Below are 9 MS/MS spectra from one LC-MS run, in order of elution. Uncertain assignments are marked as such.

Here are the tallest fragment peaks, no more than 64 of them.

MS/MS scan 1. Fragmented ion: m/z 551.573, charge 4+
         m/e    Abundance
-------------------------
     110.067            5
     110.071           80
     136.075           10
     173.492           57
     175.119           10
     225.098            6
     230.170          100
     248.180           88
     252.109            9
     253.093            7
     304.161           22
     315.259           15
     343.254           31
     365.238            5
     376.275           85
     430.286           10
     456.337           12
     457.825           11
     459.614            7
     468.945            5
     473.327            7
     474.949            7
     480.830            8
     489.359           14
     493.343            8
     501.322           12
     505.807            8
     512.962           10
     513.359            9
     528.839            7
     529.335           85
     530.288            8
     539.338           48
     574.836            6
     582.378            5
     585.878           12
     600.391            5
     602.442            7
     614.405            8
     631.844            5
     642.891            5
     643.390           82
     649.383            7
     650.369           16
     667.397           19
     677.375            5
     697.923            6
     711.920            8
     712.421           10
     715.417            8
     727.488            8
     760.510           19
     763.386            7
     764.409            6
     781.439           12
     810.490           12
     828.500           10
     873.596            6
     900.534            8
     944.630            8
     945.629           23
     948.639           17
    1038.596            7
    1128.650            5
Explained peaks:
mz,ion
376.275,y1
489.359,y2
649.383,y3
343.254,b1
456.337,b2
600.391,b4
582.378,b4-H2O
315.259,a1
136.075,imm. Y
230.170,tag ion
Candidates, best first:
1) [TMT6plex]-LLSGYLLFRDFC[Carbamidomethyl]LK[TMT6plex] (0.85)
Modified residues: a TMT 6/10/11-plex tag on the N-terminus, carbamidomethylation on C12 and a TMT 6/10/11-plex tag on K14
Chemical formula: C99[13C]8H169N21[15N]2O24S

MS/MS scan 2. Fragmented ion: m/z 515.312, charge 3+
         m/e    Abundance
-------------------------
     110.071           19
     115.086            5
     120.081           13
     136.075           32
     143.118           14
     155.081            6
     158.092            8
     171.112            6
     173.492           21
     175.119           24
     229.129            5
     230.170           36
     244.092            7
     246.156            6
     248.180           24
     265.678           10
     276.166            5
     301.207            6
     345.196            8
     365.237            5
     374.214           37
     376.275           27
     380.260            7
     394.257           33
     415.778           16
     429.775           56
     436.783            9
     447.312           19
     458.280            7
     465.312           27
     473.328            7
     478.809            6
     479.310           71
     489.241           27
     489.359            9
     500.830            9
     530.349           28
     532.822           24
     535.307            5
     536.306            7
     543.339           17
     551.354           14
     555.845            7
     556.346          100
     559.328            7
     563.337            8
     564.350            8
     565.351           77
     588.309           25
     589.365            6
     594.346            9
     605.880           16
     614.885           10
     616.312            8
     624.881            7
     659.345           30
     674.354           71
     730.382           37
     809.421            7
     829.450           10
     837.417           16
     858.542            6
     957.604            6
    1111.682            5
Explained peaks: none
Candidates, best first: no peptide assigned

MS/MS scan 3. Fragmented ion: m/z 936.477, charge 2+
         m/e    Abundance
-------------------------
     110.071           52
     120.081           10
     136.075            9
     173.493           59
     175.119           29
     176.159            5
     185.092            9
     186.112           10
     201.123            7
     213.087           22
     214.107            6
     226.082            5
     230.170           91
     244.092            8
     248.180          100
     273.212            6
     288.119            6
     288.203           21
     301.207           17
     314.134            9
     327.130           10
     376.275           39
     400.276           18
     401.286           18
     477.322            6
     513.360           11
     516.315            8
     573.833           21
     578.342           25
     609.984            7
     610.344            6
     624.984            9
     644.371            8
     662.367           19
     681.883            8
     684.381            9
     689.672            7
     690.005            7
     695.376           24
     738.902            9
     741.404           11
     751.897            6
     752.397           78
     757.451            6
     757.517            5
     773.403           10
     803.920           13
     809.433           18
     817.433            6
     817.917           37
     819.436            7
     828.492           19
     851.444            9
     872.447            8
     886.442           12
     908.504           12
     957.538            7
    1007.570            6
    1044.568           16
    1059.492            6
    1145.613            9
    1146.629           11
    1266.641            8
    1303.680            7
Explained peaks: none
Candidates, best first: unidentified

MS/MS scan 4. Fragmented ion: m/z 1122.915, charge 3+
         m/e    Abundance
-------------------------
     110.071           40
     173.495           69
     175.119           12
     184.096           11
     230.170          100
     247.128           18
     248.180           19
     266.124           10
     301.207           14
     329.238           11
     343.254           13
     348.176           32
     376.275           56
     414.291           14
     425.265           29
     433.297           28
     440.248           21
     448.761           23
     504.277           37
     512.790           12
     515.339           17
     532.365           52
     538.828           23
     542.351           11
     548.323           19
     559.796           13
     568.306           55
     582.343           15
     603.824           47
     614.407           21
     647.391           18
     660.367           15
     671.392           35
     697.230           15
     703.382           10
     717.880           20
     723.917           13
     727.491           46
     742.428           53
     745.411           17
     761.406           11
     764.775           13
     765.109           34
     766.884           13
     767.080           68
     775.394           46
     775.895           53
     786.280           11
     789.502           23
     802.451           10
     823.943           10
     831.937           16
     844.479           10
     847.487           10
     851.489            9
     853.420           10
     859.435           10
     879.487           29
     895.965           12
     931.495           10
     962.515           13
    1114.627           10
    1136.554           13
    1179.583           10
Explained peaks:
mz,ion
175.119,y1
515.339,y4
614.407,y5
895.965,y13^2+
931.495,y14^2+
343.254,b1
851.489,b5
660.367,b9^2+
853.420,b13^2+
962.515,b6-H2O
110.071,imm. H
230.170,tag ion
Candidates, best first:
1) [TMT6plex]-LEHIEELPEEGAEK[TMT6plex]SDDM[Oxidation]PEVVQLR (0.40)
2) [TMT6plex]-VELRASWM[Oxidation]EQQGPEYWDLNTRGVK[TMT6plex] (0.05)
Different peptides fit this precursor.

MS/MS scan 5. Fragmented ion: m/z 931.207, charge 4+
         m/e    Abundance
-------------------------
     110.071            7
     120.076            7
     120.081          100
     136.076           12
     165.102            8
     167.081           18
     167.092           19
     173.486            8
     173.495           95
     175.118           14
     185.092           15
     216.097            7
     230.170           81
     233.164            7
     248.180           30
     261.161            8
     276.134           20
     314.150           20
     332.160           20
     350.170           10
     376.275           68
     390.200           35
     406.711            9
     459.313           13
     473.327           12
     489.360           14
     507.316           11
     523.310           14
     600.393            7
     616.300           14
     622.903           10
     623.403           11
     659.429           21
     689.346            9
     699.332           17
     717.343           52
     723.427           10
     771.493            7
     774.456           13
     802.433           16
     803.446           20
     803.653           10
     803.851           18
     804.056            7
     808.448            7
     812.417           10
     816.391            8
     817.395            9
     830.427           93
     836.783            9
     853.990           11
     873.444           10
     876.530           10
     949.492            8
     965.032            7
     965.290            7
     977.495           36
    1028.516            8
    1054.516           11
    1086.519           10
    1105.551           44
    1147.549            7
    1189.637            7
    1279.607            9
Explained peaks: none
Candidates, best first: unidentified

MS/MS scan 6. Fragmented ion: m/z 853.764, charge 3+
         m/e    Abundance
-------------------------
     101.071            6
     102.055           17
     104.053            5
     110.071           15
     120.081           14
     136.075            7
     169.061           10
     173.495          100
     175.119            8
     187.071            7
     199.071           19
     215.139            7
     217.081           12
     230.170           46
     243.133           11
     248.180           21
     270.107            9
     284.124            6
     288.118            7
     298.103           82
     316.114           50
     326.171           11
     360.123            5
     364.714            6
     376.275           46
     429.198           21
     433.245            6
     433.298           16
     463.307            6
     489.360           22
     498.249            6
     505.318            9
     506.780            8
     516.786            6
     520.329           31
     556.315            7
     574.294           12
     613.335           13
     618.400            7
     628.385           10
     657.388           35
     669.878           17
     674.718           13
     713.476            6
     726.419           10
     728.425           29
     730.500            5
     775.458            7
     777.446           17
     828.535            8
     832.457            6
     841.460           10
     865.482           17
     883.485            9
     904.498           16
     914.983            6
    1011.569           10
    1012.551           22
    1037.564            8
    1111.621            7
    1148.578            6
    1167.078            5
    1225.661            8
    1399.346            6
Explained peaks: none
Candidates, best first: no reliable match

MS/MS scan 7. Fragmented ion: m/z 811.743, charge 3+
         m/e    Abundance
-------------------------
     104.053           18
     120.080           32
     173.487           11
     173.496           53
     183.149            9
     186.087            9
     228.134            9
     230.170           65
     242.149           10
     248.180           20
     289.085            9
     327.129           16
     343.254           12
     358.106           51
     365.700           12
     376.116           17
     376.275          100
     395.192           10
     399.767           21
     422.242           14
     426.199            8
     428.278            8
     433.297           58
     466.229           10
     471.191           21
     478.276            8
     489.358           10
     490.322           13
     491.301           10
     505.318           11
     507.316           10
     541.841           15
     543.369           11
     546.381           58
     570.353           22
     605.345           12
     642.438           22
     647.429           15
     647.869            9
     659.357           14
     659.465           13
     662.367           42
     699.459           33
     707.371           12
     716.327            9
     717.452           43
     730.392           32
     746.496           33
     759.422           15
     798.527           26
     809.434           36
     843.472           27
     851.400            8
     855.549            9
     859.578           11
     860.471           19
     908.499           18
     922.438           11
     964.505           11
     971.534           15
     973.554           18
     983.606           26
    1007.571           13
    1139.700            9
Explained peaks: none
Candidates, best first: none found

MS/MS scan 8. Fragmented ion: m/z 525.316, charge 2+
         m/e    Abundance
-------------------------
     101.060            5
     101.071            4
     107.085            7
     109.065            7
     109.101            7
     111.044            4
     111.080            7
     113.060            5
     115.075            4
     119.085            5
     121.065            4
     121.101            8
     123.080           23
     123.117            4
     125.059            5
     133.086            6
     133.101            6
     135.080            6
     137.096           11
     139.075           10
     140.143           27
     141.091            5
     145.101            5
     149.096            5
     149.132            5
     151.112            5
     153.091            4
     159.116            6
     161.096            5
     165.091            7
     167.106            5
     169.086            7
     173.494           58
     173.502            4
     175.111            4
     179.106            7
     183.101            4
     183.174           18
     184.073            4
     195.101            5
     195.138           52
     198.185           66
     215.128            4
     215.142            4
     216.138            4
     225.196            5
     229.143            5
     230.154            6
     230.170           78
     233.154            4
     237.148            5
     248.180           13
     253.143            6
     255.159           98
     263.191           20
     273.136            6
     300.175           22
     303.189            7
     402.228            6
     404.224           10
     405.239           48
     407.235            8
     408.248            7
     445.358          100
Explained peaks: none
Candidates, best first: not identified

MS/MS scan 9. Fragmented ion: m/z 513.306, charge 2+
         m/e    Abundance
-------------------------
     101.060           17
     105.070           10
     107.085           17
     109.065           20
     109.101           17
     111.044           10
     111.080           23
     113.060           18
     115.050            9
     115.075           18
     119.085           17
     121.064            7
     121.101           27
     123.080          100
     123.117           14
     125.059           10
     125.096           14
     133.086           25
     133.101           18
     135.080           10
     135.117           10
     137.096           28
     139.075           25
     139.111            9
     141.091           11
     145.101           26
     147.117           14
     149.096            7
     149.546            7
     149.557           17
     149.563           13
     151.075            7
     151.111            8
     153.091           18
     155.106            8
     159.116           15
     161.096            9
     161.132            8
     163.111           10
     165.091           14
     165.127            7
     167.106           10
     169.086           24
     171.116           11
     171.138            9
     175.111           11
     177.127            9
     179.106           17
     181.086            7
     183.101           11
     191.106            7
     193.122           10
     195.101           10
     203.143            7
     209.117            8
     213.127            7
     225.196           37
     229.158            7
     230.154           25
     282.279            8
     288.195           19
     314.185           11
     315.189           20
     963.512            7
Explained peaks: none
Candidates, best first:
1) [TMT6plex]-SLQGHVR (0.40)

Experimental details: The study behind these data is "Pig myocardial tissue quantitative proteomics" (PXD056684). Taxon: Sus scrofa domesticus. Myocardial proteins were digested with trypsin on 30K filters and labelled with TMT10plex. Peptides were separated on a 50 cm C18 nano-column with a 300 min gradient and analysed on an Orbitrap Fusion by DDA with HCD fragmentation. Sample conditions: strain: Large White; material: myocardial tissue. Proteins were subjected to digestion with trypsin. Note that the data were acquired on Orbitrap Fusion with HCD fragmentation.